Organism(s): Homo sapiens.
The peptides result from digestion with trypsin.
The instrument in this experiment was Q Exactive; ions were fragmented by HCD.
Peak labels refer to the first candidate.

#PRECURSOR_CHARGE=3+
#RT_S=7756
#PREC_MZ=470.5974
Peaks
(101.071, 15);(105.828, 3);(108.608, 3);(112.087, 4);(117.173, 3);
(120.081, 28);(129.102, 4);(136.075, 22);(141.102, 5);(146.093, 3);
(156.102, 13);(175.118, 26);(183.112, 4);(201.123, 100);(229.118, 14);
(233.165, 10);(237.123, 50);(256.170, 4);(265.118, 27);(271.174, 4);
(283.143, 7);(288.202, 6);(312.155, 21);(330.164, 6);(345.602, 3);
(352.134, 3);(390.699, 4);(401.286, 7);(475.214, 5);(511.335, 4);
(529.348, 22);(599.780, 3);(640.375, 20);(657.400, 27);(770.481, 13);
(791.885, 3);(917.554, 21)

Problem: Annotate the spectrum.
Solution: 175.118 -> y1+ +R; 288.202 -> y2+ +L; 401.286 -> y3+ +L; 529.348 -> y4+ +Q; 657.400 -> y5+ +Q; 770.481 -> y6+ +I; 917.554 -> y7+ +F; 229.118 -> b2+ +DI; 330.164 -> b3+ +T; 271.174 -> y2-NH3+; 511.335 -> y4-H2O+; 640.375 -> y5-NH3+; 312.155 -> b3-H2O+; 475.214 -> b4-H2O+; 201.123 -> a2+; 237.123 -> TY-CO internal; 265.118 -> TY internal; 101.071 -> imm. Q; 112.087 -> imm. R-NH3; 120.081 -> imm. F; 136.075 -> imm. Y

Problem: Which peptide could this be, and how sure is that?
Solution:
1) DITYFIQQLLR (secure, 99%)

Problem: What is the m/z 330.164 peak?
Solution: m/z 330.164 corresponds to b3+, i.e. the first 3 residues (DIT), charge 1+.

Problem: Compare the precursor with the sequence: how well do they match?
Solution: -0.8 ppm, based on a calculated m/z of 470.5978.